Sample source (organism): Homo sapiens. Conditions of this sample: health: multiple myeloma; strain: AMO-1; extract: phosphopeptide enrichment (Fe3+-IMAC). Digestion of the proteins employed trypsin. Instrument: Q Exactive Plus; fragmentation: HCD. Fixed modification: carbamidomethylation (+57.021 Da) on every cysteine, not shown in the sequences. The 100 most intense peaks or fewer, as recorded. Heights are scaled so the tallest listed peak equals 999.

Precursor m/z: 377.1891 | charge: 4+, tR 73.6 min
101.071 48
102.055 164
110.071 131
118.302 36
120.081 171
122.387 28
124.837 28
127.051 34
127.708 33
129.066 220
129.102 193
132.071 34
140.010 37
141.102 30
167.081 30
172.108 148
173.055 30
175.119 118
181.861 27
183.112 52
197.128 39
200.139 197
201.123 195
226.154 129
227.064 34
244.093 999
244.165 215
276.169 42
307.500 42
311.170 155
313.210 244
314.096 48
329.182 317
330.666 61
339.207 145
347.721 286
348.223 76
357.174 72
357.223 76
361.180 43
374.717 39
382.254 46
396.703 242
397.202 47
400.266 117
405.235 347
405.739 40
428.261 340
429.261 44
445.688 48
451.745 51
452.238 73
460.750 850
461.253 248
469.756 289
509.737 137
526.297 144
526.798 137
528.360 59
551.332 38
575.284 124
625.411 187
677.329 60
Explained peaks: 101.071 -> a(2) | 102.055 -> imm E | 129.066 -> b(2) | 129.102 -> y(1)-H2O | 173.055 -> internal GD | 226.154 -> y(2)-H2O | 244.093 -> b(3) | 244.165 -> y(2) | 313.210 -> y(5)++ | 329.182 -> a(4) | 347.721 -> y(6)-H3PO4++ | 348.223 -> y(6)-H3PO4++ M+1 | 357.174 -> b(4) | 382.254 -> y(3)-H2O | 396.703 -> y(6)++ | 397.202 -> y(6)++ M+1 | 400.266 -> y(3) | 405.235 -> y(7)-H3PO4++ | 405.739 -> y(7)-H3PO4++ M+1 | 469.756 -> y(8)-H3PO4++ | 509.737 -> y(8)-H2O++ | 526.297 -> y(9)-H3PO4++ | 526.798 -> y(9)-H3PO4++ M+1 | 528.360 -> y(4) | 575.284 -> y(9)++ | 625.411 -> y(5)
What it could be: {"AGDLLEDS(+79.97)PKRPK": "99%"}
Modified residues: phosphorylation on S8
Chemical formula: C61H105N18O24P
Calculated monoisotopic mass: 1504.7287 Da
Explained intensity: 56%
Bonds covered: 8 of 12
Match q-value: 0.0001
From protein: Hepatoma-derived growth factor (HDGF, P51858)
Location: 158-170
Organism: Homo sapiens